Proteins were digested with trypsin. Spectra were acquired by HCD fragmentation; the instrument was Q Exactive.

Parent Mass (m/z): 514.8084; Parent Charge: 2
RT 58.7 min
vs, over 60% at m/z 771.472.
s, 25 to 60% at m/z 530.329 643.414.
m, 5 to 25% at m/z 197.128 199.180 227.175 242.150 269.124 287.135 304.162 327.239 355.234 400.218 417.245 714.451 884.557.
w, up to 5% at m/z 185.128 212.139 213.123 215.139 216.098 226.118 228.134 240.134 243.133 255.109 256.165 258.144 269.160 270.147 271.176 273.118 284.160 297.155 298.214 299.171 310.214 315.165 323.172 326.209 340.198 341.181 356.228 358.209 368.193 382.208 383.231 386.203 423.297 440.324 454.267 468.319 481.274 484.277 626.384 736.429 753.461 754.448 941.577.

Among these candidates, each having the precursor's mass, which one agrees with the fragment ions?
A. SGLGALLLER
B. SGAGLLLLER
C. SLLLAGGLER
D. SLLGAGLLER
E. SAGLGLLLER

The answer is A, SGLGALLLER. Matching the b and y ions to the spectrum gives 11 for A, 9 for B, 4 for C, 5 for D and 7 for E.

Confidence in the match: firm, 99%
Fragment assignments: y2 = 304.162 | y3 = 417.245 | y4 = 530.329 | y5 = 643.414 | y6 = 714.451 | y7 = 771.472 | y8 = 884.557 | y9 = 941.577 | b3 = 258.144 | b4 = 315.165 | b5 = 386.203 | y2-NH3 = 287.135 | y3-NH3 = 400.218 | y5-NH3 = 626.384 | y7-H2O = 753.461 | y7-NH3 = 754.448 | b3-H2O = 240.134 | b4-H2O = 297.155 | b5-H2O = 368.193 | b6-H2O = 481.274 | a5 = 358.209 | int. AL = 185.128 | int. LL-CO = 199.180 | int. LE-CO = 215.139 | int. LL = 227.175 | int. GLG = 228.134 | int. LGA = 242.150 | int. LE = 243.133 | int. ALL = 298.214 | int. GLGA = 299.171 | int. LGAL = 355.234